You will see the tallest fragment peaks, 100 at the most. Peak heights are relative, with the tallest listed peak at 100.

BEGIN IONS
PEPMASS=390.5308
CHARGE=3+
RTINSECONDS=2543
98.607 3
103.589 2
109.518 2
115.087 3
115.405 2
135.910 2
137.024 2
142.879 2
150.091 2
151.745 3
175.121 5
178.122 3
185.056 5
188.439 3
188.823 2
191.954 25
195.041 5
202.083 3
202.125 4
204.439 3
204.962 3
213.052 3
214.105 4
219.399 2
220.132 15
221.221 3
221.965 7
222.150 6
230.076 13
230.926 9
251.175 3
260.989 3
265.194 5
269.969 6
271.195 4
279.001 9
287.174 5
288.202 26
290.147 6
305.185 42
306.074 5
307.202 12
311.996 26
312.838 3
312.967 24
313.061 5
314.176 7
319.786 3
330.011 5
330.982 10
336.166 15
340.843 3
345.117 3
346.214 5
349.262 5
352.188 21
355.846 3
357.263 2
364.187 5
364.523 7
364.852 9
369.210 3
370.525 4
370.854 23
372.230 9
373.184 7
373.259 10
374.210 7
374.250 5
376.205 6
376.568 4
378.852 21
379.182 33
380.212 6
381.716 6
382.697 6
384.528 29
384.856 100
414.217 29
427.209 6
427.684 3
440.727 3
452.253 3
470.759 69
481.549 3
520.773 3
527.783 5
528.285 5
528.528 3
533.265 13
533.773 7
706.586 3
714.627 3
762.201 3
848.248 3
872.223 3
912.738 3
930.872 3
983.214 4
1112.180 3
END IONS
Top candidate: DNLRPFHDR
Confidence in the match: 99%
Molecular formula: C50H76N18O15
Mass error: -2.7 ppm
Share of listed intensity explained: 36%
Cleavages seen: 7 of 8
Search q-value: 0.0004
Source protein: Dedicator of cytokinesis protein 2 (DOCK2, Q92608)
Position in protein: 1593-1601
Organism: Homo sapiens
Observed mass: 1168.571 Da
Ions assigned:
175.12 y1
202.08 a2
213.05 b2-NH3
214.11 y3++
230.08 b2
290.15 y2
314.18 y7+++
336.17 y5++
352.19 y8+++
384.53 prec-H2O+++
384.86 prec-NH3+++
414.22 y6++
427.21 y3
440.73 b7++
470.76 y7++
527.78 y8++
528.29 y8++ isotope

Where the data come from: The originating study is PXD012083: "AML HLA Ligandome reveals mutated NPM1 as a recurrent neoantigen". Sample: Homo sapiens. Conditions of this sample: material: peripheral blood mononuclear cells; clinical group: acute myeloid leukemia; extract: HLA-bound peptides (immunoprecipitation). There was no protease digestion in this experiment. The technique used to fragment the peptides was CID.